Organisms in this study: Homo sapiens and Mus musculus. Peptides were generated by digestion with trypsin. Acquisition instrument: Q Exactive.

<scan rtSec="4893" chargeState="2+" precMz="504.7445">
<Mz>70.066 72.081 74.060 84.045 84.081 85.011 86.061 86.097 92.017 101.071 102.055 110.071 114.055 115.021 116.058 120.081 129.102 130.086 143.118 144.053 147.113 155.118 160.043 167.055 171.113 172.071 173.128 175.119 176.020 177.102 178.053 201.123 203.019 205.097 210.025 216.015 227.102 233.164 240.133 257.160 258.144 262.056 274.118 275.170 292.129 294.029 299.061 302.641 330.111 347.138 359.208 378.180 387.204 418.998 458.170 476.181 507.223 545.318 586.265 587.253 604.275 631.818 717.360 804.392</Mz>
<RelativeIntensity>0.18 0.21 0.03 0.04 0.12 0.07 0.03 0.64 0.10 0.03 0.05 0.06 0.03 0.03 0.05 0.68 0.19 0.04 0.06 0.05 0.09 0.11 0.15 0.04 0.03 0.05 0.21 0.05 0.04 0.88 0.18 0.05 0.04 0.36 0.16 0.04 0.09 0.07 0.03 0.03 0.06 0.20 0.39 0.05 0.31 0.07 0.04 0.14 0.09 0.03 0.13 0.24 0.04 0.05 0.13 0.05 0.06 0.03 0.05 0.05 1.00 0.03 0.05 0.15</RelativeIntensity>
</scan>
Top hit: GFSIPECQK
Est. probability: 99%
PTMs: none
Monoisotopic mass: 1007.4746 Da
Precursor mass error: -0.2 ppm
Explained intensity: 74%
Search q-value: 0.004
Species: Homo sapiens
Ion assignments: y5 = 604.275 | a2 = 177.102 | F immonium = 120.081 | L/I immonium = 86.097 | b3-H2O = 274.118 | b2 = 205.097 | b3 = 292.129 | y3 = 378.180 | int(SI-CO) = 173.128 | y1-H2O = 129.102 | P immonium = 70.066 | y7 = 804.392 | y5 2+ = 302.641 | int(PECQ) = 458.170 | K-NH3 immonium = 84.081 | y1 = 147.113 | int(PE) = 227.102 | int(PEC) = 330.111 | y4 = 507.223 | y2-NH3 = 258.144 | y5-H2O = 586.265 | y6 = 717.360 | y2 = 275.170 | y5-NH3 = 587.253 | E immonium = 102.055 | int(SI) = 201.123 | b4-H2O = 387.204 | y1-NH3 = 130.086 | E-H2O immonium = 84.045 | Q immonium = 101.071 | y2-H2O = 257.160